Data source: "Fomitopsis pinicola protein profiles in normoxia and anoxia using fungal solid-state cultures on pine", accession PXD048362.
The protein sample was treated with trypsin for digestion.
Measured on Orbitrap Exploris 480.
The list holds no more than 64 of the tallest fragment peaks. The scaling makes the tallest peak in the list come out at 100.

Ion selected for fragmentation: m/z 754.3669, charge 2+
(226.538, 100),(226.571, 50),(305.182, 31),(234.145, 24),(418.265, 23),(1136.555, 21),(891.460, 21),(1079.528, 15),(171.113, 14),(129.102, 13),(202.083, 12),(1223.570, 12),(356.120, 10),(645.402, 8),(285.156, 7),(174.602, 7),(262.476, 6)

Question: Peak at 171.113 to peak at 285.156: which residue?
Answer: The step is 114.043; asparagine (N) has residue mass 114.043 and matches it.

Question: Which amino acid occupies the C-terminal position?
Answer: It is lysine (K).

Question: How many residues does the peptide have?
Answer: The peptide has 15 residues.

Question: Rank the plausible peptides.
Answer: IGNSGGMMDNIIASK, probability 0.99

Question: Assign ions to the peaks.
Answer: 129.102 [y1-18]; 171.113 [b2]; 202.083 [int(NS)]; 234.145 [y2]; 285.156 [b3]; 305.182 [y3]; 418.265 [y4]; 891.460 [y8]; 1079.528 [y10]; 1136.555 [y11]; 1223.570 [y12]

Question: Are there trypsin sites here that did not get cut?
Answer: Zero.